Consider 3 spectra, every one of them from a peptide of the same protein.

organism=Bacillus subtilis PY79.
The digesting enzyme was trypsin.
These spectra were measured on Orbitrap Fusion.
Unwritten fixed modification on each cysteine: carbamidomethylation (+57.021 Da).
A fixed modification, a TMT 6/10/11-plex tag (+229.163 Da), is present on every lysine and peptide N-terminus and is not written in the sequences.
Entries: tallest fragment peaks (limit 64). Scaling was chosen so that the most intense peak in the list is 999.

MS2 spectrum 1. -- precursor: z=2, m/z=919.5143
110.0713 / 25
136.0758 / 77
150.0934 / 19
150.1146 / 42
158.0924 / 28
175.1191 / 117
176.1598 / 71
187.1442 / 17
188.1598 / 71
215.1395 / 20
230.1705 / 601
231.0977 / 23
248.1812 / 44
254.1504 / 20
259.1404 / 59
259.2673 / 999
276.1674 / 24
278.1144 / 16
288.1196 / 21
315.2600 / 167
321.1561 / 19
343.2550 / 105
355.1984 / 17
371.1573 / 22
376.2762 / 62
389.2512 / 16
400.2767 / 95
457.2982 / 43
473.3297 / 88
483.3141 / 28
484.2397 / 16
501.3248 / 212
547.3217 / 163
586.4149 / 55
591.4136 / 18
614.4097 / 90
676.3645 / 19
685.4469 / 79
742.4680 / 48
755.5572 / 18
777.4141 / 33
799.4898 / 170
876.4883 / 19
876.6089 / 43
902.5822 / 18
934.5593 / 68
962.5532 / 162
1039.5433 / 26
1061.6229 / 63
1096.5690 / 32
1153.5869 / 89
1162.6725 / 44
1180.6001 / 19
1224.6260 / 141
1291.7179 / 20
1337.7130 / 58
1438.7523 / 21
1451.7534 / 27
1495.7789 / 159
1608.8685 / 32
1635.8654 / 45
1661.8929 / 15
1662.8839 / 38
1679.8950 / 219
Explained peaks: 136.0758 -> immonium Y | 158.0924 -> y1-NH3 | 175.1191 -> y1 | 187.1442 -> internal TI-CO | 215.1395 -> internal TI | 230.1705 -> intact tag | 231.0977 -> internal TE | 259.1404 -> y2-NH3 | 276.1674 -> y2 | 278.1144 -> internal GGY | 288.1196 -> internal TEG | 315.2600 -> a1 | 343.2550 -> b1 | 389.2512 -> y3 | 400.2767 -> b2 | 473.3297 -> a3 | 483.3141 -> b3-H2O | 501.3248 -> b3 | 547.3217 -> y5 | 586.4149 -> a4 | 614.4097 -> b4 | 676.3645 -> y6 | 685.4469 -> b5 | 742.4680 -> b6 | 777.4141 -> y7 | 799.4898 -> b7 | 876.4883 -> y8 | 934.5593 -> a8 | 962.5532 -> b8 | 1039.5433 -> y9 | 1061.6229 -> b9 | 1096.5690 -> y10 | 1153.5869 -> y11 | 1162.6725 -> b10 | 1224.6260 -> y12 | 1291.7179 -> b11 | 1337.7130 -> y13 | 1438.7523 -> y14 | 1495.7789 -> y15
Proposed peptide: IGTIAGGYVTEGTITR, almost certain

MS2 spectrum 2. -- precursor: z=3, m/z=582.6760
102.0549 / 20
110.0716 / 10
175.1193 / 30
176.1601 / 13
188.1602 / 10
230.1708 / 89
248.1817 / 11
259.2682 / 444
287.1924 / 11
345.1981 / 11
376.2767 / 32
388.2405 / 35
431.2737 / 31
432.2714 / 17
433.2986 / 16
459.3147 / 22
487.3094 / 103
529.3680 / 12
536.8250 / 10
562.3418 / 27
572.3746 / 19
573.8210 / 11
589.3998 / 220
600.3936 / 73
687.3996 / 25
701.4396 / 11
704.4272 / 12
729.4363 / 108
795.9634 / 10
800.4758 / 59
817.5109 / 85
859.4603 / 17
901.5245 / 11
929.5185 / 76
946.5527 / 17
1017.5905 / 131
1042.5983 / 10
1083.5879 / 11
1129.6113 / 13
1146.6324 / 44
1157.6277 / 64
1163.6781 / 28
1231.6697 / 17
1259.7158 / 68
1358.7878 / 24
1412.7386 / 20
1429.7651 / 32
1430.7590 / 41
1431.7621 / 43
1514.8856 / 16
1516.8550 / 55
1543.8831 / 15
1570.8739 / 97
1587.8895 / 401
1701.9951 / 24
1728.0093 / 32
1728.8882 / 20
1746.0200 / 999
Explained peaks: 102.0549 -> immonium E | 175.1193 -> y1 | 230.1708 -> intact tag | 287.1924 -> b1 | 388.2405 -> b2 | 459.3147 -> a3 | 487.3094 -> b3 | 572.3746 -> y3-NH3 | 573.8210 -> y8++ | 589.3998 -> y3 | 600.3936 -> b4 | 687.3996 -> y4-NH3 | 701.4396 -> a5 | 704.4272 -> y4 | 729.4363 -> b5 | 800.4758 -> b6 | 817.5109 -> y5 | 901.5245 -> a7 | 929.5185 -> b7 | 946.5527 -> y6 | 1017.5905 -> y7 | 1042.5983 -> b8 | 1129.6113 -> y8-NH3 | 1146.6324 -> y8 | 1157.6277 -> b9 | 1259.7158 -> y9 | 1358.7878 -> y10 | 1514.8856 -> b10 | 1746.0200 -> p
Proposed peptide: GTVIEAELDKGR, almost certain

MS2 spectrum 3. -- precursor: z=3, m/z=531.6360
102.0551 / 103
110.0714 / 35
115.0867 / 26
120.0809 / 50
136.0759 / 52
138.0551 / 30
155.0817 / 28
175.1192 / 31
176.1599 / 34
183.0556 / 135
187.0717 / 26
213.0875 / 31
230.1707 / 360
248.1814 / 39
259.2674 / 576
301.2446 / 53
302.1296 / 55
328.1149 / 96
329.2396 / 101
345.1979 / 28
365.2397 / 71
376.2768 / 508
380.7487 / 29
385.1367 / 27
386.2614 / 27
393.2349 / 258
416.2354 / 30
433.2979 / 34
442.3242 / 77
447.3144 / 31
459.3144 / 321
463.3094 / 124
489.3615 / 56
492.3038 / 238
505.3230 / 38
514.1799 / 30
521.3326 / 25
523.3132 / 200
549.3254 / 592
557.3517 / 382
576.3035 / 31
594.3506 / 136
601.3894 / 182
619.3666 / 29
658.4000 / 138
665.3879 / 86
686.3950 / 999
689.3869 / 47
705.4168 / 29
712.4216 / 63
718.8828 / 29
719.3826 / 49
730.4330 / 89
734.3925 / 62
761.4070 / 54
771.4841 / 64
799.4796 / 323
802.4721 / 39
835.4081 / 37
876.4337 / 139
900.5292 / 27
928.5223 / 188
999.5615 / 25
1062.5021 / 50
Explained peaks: 102.0551 -> immonium E | 230.1707 -> intact tag | 301.2446 -> a1 | 329.2396 -> b1 | 376.2768 -> y1 | 442.3242 -> b2 | 459.3144 -> y2-CH4SO | 523.3132 -> y2 | 557.3517 -> b3 | 594.3506 -> y3 | 601.3894 -> y4-CH4SO | 658.4000 -> a4 | 665.3879 -> y4 | 686.3950 -> b4 | 730.4330 -> y5-CH4SO | 771.4841 -> a5 | 799.4796 -> b5 | 900.5292 -> a6 | 928.5223 -> b6 | 999.5615 -> b7
Proposed peptide: VIDEIEAAM[+15.9949]K, almost certain

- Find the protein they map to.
  Translation initiation factor IF-2 (infB, P17889).

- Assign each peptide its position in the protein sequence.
  GTVIEAELDKGR (395-406), VIDEIEAAMK (602-611), IGTIAGGYVTEGTITR (637-652).

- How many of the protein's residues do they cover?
  The coverage comes to 38 of 716 residues, or 5%.